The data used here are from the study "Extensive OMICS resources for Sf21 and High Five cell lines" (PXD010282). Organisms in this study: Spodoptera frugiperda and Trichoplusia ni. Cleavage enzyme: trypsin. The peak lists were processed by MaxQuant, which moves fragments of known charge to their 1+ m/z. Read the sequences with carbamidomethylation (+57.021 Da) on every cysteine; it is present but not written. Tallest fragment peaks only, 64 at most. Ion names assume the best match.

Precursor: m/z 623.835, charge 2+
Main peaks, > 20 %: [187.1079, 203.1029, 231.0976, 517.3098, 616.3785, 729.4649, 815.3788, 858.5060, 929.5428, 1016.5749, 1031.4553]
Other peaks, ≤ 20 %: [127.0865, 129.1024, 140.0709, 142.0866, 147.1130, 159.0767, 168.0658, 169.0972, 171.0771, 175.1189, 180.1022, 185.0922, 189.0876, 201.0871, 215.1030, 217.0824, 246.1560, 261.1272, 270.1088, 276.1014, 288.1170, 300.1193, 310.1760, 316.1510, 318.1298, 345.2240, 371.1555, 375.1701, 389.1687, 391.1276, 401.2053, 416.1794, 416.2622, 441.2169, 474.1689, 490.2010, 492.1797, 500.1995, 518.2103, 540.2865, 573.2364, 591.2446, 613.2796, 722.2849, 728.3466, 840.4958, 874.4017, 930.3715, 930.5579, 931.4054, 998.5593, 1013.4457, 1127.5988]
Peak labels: 175.1189 -> y1 | 246.1560 -> y2 | 345.2240 -> y3 | 416.2622 -> y4 | 517.3098 -> y5 | 616.3785 -> y6 | 729.4649 -> y7 | 858.5060 -> y8 | 929.5428 -> y9 | 1016.5749 -> y10 | 231.0976 -> b2 | 318.1298 -> b3 | 389.1687 -> b4 | 518.2103 -> b5 | 840.4958 -> y8-18 | 998.5593 -> y10-18 | 1127.5988 -> y11-18 | 300.1193 -> b3-18 | 371.1555 -> b4-18 | 500.1995 -> b5-18 | 613.2796 -> b6-18 | 203.1029 -> a2 | 159.0767 -> int. SA | 189.0876 -> int. ES-28 | 201.0871 -> int. AE | 217.0824 -> int. ES | 270.1088 -> int. ESA-18 | 288.1170 -> int. ESA | 401.2053 -> int. SAEL
Leading candidate: TESAELVTAVAR
Confidence: confident
Monoisotopic mass: 1245.6565 Da
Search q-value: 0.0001
Measured neutral mass: 1245.655 Da